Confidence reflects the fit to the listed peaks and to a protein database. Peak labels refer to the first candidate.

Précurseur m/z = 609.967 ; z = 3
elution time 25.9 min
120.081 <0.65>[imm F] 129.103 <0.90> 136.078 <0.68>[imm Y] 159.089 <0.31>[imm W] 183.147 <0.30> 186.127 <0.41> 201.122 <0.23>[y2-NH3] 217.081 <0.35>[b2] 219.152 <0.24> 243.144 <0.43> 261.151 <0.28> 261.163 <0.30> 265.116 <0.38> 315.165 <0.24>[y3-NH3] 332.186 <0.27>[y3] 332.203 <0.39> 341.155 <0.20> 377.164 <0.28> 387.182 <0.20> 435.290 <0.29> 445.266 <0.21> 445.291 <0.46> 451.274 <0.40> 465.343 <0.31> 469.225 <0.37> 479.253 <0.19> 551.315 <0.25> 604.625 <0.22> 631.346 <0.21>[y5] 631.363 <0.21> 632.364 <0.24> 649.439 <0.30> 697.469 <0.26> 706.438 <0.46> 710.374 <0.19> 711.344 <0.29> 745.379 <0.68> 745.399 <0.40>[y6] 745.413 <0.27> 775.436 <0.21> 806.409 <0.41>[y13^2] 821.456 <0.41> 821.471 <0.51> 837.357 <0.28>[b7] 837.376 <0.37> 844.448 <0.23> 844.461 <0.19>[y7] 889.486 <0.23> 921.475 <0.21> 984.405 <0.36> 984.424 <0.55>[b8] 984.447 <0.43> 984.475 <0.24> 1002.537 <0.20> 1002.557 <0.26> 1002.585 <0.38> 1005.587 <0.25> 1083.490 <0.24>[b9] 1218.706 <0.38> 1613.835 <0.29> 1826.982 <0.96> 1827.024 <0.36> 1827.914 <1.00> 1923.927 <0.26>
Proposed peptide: SEEEKYAFVNWINKA
Reliability: probable
Modifications: none
Elemental formula: C84H122N20O26
Calculated monoisotopic mass: 1826.8839 Da
Explained intensity: 22%
Neutral mass: 1826.879 Da

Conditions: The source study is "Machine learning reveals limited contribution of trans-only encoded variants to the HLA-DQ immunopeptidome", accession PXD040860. Organism(s): Homo sapiens. Sample details: run type: fraction series; strain: IHW09090; material: HLA-homozygous B lymphoblastoid cells; medium: RPMI with 15% fetal bovine serum and sodium pyruvate; extract: HLA-DQ-bound peptides (SPVL3 antibody affinity eluate); fraction: RP-HPLC fraction 23. Enzyme: none (no digestion step). Which instrument? TripleTOF 5600.